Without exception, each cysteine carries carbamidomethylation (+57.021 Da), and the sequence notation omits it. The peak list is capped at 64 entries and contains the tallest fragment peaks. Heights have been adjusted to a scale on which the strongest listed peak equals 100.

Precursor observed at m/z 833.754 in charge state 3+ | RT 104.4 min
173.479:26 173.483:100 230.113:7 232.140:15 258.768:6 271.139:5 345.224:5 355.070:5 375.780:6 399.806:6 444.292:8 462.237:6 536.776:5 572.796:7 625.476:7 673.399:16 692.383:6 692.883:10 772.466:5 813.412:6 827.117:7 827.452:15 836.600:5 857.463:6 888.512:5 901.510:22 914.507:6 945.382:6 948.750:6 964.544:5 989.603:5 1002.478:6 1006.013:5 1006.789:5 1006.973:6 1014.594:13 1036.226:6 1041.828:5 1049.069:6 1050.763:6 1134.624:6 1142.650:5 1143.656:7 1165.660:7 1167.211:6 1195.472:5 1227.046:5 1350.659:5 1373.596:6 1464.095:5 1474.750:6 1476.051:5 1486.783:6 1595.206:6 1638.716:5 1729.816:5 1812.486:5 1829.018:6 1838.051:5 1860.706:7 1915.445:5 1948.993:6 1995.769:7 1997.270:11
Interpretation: TAGAADAALADMGPGSQLEVTQVIGR
Reliability: 90%
Modified residues: none
Intensity explained: 22%
Protein match: FAD-binding FR-type domain-containing protein (CHLRE_09g401515v5, A0A2K3DF08)
Position in protein: 187-212
Taxon: Chlamydomonas reinhardtii
Order not shown by the fragments: T1-G3, A4-A10, D11-G13, P14-S16, T21-Q22, G25-R26
What each peak is: {"230.113": "b3+", "232.140": "y2+", "271.139": "AGAA internal", "345.224": "y3+", "444.292": "y4+", "673.399": "y6+", "692.383": "y13++", "772.466": "y7+", "813.412": "b10+", "901.510": "y8+", "1014.594": "y9+", "1142.650": "y10+", "1143.656": "y10+ isotope"}

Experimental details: The sample under study is from Chlamydomonas reinhardtii. Recorded for this sample: material: soluble secretome of mating gametes; extract: SDS-PAGE gel slice, tryptic digest. The digesting enzyme was trypsin. The instrument was Orbitrap Fusion, and the fragmentation method was HCD.